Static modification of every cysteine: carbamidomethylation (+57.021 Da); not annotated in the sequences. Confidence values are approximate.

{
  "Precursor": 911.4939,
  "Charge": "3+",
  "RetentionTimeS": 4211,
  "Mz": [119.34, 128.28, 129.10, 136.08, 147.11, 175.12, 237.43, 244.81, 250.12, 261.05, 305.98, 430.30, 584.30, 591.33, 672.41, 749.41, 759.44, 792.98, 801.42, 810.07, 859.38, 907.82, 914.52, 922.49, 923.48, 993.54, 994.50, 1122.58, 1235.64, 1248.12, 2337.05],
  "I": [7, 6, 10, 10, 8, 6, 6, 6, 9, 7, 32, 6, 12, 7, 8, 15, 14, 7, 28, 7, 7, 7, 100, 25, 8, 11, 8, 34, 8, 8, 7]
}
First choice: ADRIITMLPTSINAIEAYSGANGILK
Conf.: high, 90%
Formula: C120H202N32O38S
Monoisotopic mass: 2731.4579 Da
Error: +0.7 ppm
Cleavages seen: 10 of 25
Protein: 3-hydroxyisobutyrate dehydrogenase, mitochondrial (HIBADH, P31937)
Taxon: Homo sapiens
Fragment matches:
* 147.11 = y1 +K
* 430.30 = y4 +GIL
* 672.41 = y7 +GAN
* 759.44 = y8 +S
* 922.49 = y9 +Y
* 993.54 = y10 +A
* 1122.58 = y11 +E
* 1235.64 = y12 +I
* 801.42 = b7
* 914.52 = b8 +L
* 749.41 = b14^2
* 129.10 = y1-H2O
* 591.33 = b11-H2O^2
* 584.30 = int(PTSINA)
* 136.08 = Y immonium

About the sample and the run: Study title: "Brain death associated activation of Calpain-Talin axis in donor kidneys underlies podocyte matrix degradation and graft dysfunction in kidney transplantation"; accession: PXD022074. Sampled organism(s): Homo sapiens. The digesting enzyme was trypsin. Instrument of acquisition: Q Exactive HF.